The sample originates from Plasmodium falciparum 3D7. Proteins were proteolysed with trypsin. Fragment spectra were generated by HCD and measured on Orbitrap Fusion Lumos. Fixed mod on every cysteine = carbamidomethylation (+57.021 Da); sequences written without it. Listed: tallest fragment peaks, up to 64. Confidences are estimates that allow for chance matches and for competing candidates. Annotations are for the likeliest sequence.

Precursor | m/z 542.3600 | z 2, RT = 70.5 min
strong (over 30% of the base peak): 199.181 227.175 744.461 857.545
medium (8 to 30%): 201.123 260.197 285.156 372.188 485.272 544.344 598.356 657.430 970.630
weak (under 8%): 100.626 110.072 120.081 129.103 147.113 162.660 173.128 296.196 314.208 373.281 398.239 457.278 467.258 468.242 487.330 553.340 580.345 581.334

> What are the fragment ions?
147.11 y1 +K, 260.20 y2 +L, 373.28 y3 +I, 544.34 y5 +GN, 657.43 y6 +I, 744.46 y7 +S, 857.55 y8 +I, 970.63 y9 +L, 227.18 b2 +IL, 129.10 y1-H2O, 199.18 a2, 173.13 int. IS-CO, 201.12 int. IS, 285.16 int. IGN, 296.20 int. LIS-H2O, 314.21 int. LIS, 372.19 int. SIGN, 398.24 int. IGNI

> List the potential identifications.
ILISIGNILK
Match confidence: confident
Also possible: none